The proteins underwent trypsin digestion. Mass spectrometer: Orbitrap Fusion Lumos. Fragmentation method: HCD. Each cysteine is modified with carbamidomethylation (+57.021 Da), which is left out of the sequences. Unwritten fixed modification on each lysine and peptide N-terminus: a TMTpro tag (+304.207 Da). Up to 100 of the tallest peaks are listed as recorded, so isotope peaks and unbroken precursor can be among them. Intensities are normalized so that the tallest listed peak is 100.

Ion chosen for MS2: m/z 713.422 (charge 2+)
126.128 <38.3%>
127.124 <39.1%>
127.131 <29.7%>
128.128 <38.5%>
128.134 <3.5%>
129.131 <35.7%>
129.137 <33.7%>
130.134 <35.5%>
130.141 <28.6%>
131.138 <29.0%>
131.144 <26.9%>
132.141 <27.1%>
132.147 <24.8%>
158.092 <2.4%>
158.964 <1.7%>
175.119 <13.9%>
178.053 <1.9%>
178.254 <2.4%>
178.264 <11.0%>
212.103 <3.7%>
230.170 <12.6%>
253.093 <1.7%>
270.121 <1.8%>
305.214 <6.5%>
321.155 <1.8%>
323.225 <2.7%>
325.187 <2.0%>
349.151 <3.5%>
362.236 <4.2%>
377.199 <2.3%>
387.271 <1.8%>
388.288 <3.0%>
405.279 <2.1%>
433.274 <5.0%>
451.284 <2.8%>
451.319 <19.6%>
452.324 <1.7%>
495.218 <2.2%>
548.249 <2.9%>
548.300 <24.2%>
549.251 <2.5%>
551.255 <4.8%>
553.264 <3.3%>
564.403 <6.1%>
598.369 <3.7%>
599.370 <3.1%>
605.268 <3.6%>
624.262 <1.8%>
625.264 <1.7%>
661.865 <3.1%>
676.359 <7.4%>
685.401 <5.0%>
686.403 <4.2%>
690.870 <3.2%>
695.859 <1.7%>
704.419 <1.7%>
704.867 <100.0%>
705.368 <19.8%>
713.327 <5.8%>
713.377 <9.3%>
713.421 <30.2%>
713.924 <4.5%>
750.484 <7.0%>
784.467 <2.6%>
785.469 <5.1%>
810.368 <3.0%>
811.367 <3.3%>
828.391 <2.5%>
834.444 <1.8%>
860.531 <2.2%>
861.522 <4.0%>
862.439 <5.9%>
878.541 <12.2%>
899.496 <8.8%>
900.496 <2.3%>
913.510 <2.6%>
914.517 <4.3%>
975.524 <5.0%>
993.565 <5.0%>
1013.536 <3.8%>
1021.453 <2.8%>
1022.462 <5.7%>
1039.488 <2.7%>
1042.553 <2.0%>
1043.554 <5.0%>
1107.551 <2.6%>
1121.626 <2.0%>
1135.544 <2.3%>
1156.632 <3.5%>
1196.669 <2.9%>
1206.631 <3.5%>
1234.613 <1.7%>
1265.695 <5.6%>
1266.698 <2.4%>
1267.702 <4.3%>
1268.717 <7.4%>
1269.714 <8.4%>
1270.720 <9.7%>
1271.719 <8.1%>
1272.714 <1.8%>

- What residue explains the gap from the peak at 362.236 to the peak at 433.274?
  gap=71.038; residue=alanine (A); residue mass=71.037

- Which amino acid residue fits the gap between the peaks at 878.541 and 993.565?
  It works out to 115.024, which fits asparagine (N) with deamidation (residue mass 115.027).

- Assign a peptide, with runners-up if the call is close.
  GAN[+0.9840]QWIK (high)

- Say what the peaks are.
  451.32 y1; 564.40 y2; 750.48 y3; 878.54 y4; 993.57 y5; 362.24 b1; 433.27 b2; 548.30 b3; 676.36 b4; 862.44 b5; 975.52 b6; 860.53 y4-H2O; 861.52 y4-NH3; 405.28 a2; 834.44 a5; 704.42 parent-H2O++; 713.42 parent++; 305.21 whole tag; 126.13 tag reporter; 127.12 tag reporter; 127.13 tag reporter; 128.13 tag reporter; 128.13 tag reporter; 129.13 tag reporter; 129.14 tag reporter; 130.13 tag reporter; 130.14 tag reporter; 131.14 tag reporter; 131.14 tag reporter; 132.14 tag reporter; 132.15 tag reporter; 452.32 y1 M+1; 713.92 parent++ M+1

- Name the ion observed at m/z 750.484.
  m/z 750.484: y3, the last 3 residues (WIK), charge 1+.

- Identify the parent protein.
  Pyruvate dehydrogenase E1 component subunit alpha, somatic form, mitochondrial (Pdha1, P35486), residues 379 to 385.

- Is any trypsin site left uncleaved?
  None.

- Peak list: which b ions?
  b1, b2, b3, b4, b5 and b6.